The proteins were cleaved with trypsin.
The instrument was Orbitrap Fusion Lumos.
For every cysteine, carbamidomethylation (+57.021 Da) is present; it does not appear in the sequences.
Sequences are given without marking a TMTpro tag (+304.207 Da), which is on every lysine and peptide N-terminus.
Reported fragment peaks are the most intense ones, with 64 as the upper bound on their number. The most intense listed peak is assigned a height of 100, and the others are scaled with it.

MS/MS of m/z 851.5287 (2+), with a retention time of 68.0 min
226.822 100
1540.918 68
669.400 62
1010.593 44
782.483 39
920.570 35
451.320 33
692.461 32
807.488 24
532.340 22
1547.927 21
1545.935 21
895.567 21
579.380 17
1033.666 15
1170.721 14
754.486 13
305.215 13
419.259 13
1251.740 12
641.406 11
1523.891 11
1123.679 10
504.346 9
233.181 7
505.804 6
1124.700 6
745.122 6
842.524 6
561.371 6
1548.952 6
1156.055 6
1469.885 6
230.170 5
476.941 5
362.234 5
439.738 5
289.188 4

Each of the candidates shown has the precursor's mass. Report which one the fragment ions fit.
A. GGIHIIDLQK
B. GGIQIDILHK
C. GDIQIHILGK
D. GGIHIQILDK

Answer: A (GGIHIIDLQK).

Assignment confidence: firm, 99%
Fragment ions: 305.215 is intact tag, 362.234 is b1, 419.259 is b2, 451.320 is y1, 504.346 is a3, 505.804 is b7^2, 532.340 is b3, 561.371 is y2-18, 579.380 is y2, 641.406 is a4, 669.400 is b4, 692.461 is y3, 754.486 is a5, 782.483 is b5, 807.488 is y4, 842.524 is p-18^2, 895.567 is b6, 920.570 is y5, 1010.593 is b7, 1033.666 is y6, 1123.679 is b8, 1170.721 is y7, 1251.740 is b9